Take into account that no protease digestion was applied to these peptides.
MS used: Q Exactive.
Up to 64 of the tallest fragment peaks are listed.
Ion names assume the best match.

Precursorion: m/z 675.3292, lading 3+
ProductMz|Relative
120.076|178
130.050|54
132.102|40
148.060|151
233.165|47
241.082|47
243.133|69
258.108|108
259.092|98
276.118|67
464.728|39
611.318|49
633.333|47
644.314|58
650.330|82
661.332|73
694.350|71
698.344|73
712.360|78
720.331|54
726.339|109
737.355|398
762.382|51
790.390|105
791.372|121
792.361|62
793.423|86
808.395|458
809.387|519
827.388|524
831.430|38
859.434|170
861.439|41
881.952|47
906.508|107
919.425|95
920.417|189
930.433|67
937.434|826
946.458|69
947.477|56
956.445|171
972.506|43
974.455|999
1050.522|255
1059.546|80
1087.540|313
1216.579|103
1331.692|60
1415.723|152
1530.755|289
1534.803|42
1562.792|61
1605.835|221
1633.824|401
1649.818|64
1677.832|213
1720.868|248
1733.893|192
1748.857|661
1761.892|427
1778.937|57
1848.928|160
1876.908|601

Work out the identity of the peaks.
ion	m/z
y1-H2O	130.050
y1	148.060
int(LE)	243.133
y2-H2O	258.108
y2-NH3	259.092
y2	276.118
int(PEREV)	611.318
b11++	644.314
y5	650.330
a6	698.344
int(PEREVT)	712.360
y6-NH3	720.331
b6	726.339
y6	737.355
y7-H2O	790.390
y7-NH3	791.372
y7	808.395
b7-H2O	809.387
b7	827.388
y8-H2O	919.425
y8-NH3	920.417
y8	937.434
y16-NH3++	946.458
b8-H2O	956.445
b8	974.455
y9	1050.522
a9	1059.546
b9	1087.540
b10	1216.579
b13	1530.755
a14	1649.818
b14	1677.832
a15	1720.868
b15	1748.857
a16	1848.928
b16	1876.908

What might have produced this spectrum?
DPEREVTFLEASRFAQE
Reliability: 0.99
Close rivals: none

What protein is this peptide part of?
Ras-related protein Rab-4B (RAB4B, P61018), residues 126 to 142.

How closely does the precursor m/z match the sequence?
Expected m/z 675.3288; deviation +0.5 ppm.

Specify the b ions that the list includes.
b6, b7, b8, b9, b10, b11, b13, b14, b15 and b16.

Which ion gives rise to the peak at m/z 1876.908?
mz=1876.908; ion=b16; description=the first 16 residues (DPEREVTFLEASRFAQ), charge 1+